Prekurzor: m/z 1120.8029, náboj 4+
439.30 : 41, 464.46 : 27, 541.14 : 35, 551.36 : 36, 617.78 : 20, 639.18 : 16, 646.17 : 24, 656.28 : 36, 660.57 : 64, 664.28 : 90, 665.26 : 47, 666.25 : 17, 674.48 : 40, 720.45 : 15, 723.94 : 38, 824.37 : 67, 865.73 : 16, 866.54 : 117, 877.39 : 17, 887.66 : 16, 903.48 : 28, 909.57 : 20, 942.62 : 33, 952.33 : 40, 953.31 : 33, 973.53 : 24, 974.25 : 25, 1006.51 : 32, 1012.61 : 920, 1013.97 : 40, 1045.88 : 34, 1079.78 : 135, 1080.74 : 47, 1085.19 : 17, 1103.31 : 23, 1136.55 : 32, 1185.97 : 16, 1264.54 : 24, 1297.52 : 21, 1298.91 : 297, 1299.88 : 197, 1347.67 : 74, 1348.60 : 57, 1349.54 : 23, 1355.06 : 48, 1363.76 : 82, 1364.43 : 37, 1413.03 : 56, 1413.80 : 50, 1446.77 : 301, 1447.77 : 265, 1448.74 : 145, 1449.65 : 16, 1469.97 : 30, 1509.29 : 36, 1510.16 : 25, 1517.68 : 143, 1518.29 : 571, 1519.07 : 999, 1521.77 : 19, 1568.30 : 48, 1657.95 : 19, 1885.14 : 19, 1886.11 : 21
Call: (+229.16)-YASIC(+57.02)QQN(-17.03)GLVPIVEPEVLPDGDHDLEHC(+57.02)QYVSEK(+229.16)
ID confidence: 0.70
Next best: anything else 0.30
Interpreted peaks: 464.46 (b2) | 551.36 (b3) | 664.28 (b4) | 665.26 (b4 M+1) | 824.37 (b5) | 866.54 (y20(3+)) | 952.33 (b6) | 973.53 (y14(2+)) | 1012.61 (y24(3+)) | 1079.78 (y16(2+)) | 1298.91 (y20(2+)) | 1347.67 (b10) | 1348.60 (b10 M+1) | 1446.77 (b11) | 1447.77 (b11 M+1) | 1517.68 (y24(2+)) | 1521.77 (y10)

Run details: Organism(s): Mus musculus. Liver proteomes from male and female mice of 58 Collaborative Cross inbred strains were profiled to study genetic and sex regulation of protein abundance and map protein QTLs. Samples were multiplexed in twelve TMT11plex sets with a pooled reference channel, each fractionated before LC-MS/MS. Recorded for this sample: material: liver; strain: Collaborative Cross inbred strains (mixed); mixed: 10 Collaborative Cross mice of both sexes plus pooled reference channel. The sample was digested using trypsin. The measurements used Orbitrap Fusion Lumos as the mass spectrometer and CID for fragmentation. Fragments were measured at unit resolution, so match them within 0.5 m/z.